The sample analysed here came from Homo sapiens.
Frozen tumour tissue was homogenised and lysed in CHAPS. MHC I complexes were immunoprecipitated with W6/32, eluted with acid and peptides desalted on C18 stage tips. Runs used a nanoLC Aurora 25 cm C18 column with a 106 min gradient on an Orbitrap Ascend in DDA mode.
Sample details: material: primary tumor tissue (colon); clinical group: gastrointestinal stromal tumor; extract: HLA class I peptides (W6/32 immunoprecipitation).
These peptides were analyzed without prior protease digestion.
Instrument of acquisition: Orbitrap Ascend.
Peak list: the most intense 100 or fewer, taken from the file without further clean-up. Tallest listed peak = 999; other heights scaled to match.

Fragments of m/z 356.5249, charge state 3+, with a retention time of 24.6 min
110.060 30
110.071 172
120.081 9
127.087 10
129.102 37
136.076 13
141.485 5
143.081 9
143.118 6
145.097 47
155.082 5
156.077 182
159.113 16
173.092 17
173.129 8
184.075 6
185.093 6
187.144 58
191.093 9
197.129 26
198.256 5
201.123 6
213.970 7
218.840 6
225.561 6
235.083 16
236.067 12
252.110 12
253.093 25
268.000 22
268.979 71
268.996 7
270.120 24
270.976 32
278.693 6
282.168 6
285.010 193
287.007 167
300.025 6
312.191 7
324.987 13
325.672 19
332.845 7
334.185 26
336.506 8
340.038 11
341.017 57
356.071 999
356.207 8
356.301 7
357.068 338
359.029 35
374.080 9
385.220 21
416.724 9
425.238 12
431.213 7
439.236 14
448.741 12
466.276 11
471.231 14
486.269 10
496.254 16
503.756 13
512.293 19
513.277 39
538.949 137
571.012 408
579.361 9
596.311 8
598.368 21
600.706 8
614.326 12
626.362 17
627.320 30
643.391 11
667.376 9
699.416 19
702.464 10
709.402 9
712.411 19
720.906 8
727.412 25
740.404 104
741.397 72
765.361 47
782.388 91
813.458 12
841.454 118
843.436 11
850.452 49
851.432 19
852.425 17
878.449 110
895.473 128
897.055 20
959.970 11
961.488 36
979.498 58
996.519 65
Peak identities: 156.077 = y(1) +H, 270.120 = y(2) +N, 334.185 = y(5)^2+ +RQL, 782.388 = y(6) +D, 895.473 = y(7) +L, 996.519 = y(8) +T, 332.845 = y(8)^3+, 173.092 = b(2) +AT, 252.110 = y(2)-18, 253.093 = y(2)-17, 325.672 = y(5)-17^2+, 765.361 = y(6)-17, 878.449 = y(7)-17, 439.236 = y(7)-18^2+, 979.498 = y(8)-17, 155.082 = b(2)-18, 145.097 = a(2), 385.220 = internal-LDR, 486.269 = internal-TLDR, 512.293 = internal-RQLN, 513.277 = internal-LDRQ, 110.071 = Imm-H
First choice: ATLDRQLNH, very strong
Modifications: none | Calculated monoisotopic mass: 1066.5520 Da | Matched intensity: 24% | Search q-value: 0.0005 | Protein: E3 SUMO-protein ligase NSE2 (NSMCE2, Q96MF7) | Precursor neutral mass: 1066.553 Da | Order not shown by the fragments: R5-L7